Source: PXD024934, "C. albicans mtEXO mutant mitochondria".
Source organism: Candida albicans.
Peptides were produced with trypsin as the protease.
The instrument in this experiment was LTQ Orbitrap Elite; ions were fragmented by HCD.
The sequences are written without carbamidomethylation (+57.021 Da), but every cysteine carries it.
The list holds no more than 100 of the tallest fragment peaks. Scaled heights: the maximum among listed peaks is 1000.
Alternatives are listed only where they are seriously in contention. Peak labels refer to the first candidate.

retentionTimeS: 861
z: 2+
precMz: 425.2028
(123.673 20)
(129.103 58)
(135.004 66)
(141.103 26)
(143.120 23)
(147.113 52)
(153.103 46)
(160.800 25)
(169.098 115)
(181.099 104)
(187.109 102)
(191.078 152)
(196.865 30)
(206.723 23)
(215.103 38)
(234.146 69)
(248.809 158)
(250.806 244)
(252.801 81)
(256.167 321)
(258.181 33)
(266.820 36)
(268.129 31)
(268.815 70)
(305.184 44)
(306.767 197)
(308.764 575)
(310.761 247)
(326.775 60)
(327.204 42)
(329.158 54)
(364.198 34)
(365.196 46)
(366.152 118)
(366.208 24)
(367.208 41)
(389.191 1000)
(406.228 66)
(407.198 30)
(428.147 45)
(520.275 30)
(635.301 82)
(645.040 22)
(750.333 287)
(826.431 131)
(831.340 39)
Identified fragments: 147.11 [y1 +K] | 234.15 [y2 +S] | 305.18 [y3 +A] | 406.23 [y4 +T] | 520.28 [y5 +N] | 635.30 [y6 +D] | 750.33 [y7 +D] | 215.10 [b2 +VD] | 129.10 [y1-H2O] | 187.11 [a2]
Assignment: VDDNTASK
Estimated confidence: 0.99
Molecular formula: C33H56N10O16
Calculated mass: 848.3876 Da
Mass error: +4.1 ppm
Bond coverage: 7 of 7
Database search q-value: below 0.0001
Organism: Candida albicans
Precursor neutral mass: 848.391 Da